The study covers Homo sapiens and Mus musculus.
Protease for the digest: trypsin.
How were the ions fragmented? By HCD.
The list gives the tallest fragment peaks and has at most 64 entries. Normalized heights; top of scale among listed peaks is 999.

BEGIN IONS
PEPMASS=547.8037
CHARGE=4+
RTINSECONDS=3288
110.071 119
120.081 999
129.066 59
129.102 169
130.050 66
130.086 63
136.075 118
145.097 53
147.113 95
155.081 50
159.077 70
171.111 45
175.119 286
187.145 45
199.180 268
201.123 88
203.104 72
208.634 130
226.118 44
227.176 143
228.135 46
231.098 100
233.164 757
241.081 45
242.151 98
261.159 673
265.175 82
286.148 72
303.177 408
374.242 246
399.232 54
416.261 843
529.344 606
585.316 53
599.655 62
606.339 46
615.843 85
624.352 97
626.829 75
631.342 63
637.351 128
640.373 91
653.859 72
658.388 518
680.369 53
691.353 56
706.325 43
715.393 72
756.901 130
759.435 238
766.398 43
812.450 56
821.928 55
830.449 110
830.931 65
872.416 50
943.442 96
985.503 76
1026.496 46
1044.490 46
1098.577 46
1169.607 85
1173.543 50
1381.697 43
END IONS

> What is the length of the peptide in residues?
18 residues long.

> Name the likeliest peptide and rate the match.
- FLLINKKEEDQATEILQR [99%]

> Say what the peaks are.
120.08 is imm(F) | 175.12 is y1 | 199.18 is int(LL-CO) | 203.10 is int(TE-CO) | 208.63 is y3++ | 227.18 is int(LL) | 228.14 is int(IN) | 231.10 is int(TE) | 233.16 is a2 | 242.15 is int(LQ) | 261.16 is b2 | 265.18 is y4++ | 286.15 is y2-NH3 | 303.18 is y2 | 374.24 is b3 | 399.23 is y3-NH3 | 416.26 is y3 | 529.34 is y4 | 615.84 is b10++ | 640.37 is y5-H2O | 658.39 is y5 | 715.39 is b12++ | 756.90 is b13-H2O++ | 759.44 is y6 | 821.93 is b14-NH3++

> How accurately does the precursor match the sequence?
m/z (calc) = 547.8048; error = -1.9 ppm.

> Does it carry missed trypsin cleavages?
The sequence shows 2: after K6 and K7.